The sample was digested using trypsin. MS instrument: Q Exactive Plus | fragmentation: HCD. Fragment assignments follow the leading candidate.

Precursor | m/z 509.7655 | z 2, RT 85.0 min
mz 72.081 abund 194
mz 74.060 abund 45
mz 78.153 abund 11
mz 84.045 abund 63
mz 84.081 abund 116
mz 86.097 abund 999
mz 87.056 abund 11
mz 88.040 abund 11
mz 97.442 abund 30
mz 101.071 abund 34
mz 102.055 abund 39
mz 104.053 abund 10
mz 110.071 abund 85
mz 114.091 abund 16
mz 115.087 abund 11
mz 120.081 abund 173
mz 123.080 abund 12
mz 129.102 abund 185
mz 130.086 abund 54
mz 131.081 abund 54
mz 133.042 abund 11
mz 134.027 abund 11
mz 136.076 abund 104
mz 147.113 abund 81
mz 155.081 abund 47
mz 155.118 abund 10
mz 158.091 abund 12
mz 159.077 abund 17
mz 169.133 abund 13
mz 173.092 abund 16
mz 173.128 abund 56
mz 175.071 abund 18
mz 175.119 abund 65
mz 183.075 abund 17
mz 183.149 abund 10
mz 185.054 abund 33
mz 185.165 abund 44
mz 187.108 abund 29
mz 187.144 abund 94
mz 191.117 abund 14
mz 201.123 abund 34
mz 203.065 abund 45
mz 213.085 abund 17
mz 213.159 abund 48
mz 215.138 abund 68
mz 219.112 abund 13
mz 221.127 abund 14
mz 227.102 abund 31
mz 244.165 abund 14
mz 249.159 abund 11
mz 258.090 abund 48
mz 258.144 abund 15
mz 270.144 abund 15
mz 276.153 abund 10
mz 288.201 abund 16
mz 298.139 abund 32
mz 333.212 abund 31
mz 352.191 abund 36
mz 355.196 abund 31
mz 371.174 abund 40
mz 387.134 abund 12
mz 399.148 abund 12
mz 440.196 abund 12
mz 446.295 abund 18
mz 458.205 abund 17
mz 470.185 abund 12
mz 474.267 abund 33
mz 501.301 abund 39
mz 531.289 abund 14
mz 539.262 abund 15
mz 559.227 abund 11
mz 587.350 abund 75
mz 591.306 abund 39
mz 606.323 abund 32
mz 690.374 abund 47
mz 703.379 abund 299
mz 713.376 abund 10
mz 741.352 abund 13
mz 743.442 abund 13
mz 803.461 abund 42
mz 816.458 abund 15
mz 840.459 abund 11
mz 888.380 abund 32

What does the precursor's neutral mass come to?
Computed: 1017.516 Da. Method: (m/z − 1.00728) × 2.

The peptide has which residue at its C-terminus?
K, that is, lysine.

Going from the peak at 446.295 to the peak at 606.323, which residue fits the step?
The interval measures 160.028 and matches cysteine (C) with carbamidomethylation, residue mass 160.031.

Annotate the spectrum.
| m/z | ion |
|---|---|
| 72.081 | imm. V |
| 84.081 | imm. K-NH3 |
| 86.097 | imm. L/I |
| 88.040 | a1 |
| 129.102 | y1-H2O |
| 130.086 | y1-NH3 |
| 133.042 | imm. C(cam) |
| 147.113 | y1 |
| 173.128 | internal-SI-CO |
| 175.071 | a2 |
| 185.054 | b2-H2O |
| 187.108 | internal-SV |
| 201.123 | internal-SI |
| 203.065 | b2 |
| 215.138 | y4-NH3(2+) |
| 258.090 | internal-PC[+57.0215] |
| 298.139 | b3-H2O |
| 333.212 | y3 |
| 352.191 | y6(2+) |
| 371.174 | internal-IPC[+57.0215] |
| 446.295 | y4 |
| 458.205 | internal-SIPC[+57.0215] |
| 606.323 | y5 |
| 703.379 | y6 |
| 816.458 | y7 |

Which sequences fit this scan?
DSIPC[+57.0215]LSVK, firm, 99%

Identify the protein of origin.
Syntaxin-binding protein 5-like (Stxbp5l, Q5DQR4), residues 604 to 612.

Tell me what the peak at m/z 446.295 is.
The annotation at m/z 446.295 is y4, which stands for the last 4 residues (LSVK), charge 1+.